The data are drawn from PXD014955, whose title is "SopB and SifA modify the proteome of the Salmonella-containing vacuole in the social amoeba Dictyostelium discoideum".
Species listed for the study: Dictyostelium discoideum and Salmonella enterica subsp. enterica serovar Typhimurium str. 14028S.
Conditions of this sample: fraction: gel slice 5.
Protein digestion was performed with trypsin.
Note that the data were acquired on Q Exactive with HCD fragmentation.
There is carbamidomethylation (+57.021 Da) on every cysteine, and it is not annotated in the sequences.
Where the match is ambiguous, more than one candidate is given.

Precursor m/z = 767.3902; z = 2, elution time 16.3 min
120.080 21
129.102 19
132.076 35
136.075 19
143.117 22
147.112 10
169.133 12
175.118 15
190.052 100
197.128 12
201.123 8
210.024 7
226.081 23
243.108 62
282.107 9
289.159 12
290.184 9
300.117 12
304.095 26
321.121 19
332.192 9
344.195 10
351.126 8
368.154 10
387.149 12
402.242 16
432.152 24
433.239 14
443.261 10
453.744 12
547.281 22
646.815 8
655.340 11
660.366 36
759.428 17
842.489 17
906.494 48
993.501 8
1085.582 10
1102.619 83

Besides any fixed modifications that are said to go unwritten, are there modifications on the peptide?
Yes. Reportable: acetylation on the N-terminus and oxidation on M1.

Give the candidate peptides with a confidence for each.
[+42.0106]-M[+15.9949]NQPVFVLNTNAK [confident]

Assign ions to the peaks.
147.11 is y1 +K, 332.19 is y3 +NA, 433.24 is y4 +T, 547.28 is y5 +N, 660.37 is y6 +L, 759.43 is y7 +V, 906.49 is y8 +F, 1102.62 is y10 +PV, 190.05 is b1 +[+42.0106]-M[+15.9949], 304.10 is b2 +N, 432.15 is b3 +Q, 129.10 is y1-H2O, 201.12 is y2-NH3, 368.15 is b3-CH4SO, 169.13 is internal-PV-CO, 197.13 is internal-PV, 243.11 is internal-NQ, 344.20 is internal-PVF, 443.26 is internal-PVFV, 120.08 is imm F

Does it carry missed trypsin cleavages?
The peptide contains none.

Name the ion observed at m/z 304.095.
That's b2 at m/z 304.095, in other words the first 2 residues (MN), charge 1+.